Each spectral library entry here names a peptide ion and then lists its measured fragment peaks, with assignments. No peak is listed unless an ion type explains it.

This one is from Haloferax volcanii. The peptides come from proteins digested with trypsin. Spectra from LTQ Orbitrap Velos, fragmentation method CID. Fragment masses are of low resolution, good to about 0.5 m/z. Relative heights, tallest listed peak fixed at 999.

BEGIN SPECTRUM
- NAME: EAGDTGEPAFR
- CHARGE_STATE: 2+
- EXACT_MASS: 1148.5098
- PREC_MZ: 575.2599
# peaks
175.14,70(y1) 355.08,56(b4-H2O) 456.14,362(b5-H2O) 457.18,50(b5-H2O isotope) 466.24,117(y9-H2O++) 474.04,77(b5) 490.24,999(y4) 491.27,88(y4 isotope)
513.26,125(b6-H2O) 531.28,239(b6) 565.94,496(prec-H2O++) 619.45,99(y5) 642.16,267(b7-H2O) 643.24,46(b7-H2O isotope) 660.16,137(b7) 676.30,343(y6)
677.37,65(y6 isotope) 757.28,55(b8) 777.41,195(y7) 949.50,79(y9)
END SPECTRUM
Match probability: 99%

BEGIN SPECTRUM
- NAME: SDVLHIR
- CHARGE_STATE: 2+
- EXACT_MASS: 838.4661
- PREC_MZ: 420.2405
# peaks
175.10,205(y1 or a2) 203.04,85(b2) 269.79,127(y4++) 271.21,89(y2-NH3) 288.20,273(y2) 302.07,453(b3) 319.30,999(y5++) 387.23,89(a4)
411.02,924(prec-H2O++) 425.26,436(y3) 426.27,98(y3 isotope) 538.35,919(y4) 539.36,250(y4 isotope) 552.33,146(b5) 637.44,244(y5) 638.45,86(y5 isotope)
665.37,97(b6)
END SPECTRUM
Match probability: 99%

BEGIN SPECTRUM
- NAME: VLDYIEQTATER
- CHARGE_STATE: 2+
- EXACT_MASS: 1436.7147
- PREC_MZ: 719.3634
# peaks
405.24,266(y3) 577.27,289(y5) 604.41,389(b5) 613.76,248(y10++) 705.30,450(y6) 710.69,999(prec-H2O++) 834.50,472(y7) 962.41,299(b8)
END SPECTRUM
Match probability: 99%

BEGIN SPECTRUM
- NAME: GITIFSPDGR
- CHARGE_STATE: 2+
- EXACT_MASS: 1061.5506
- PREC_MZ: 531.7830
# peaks
215.08,104(y2-NH3) 232.13,106(y2) 272.16,86(b3) 367.22,157(b4-H2O) 385.20,122(b4) 444.25,159(y4) 446.64,130(y8++) 504.28,97(a5)
514.19,687(y5-NH3 or b5-H2O) 522.53,999(prec-H2O++) 619.34,249(b6) 678.34,579(y6) 791.44,90(y7)
END SPECTRUM
Match probability: 99%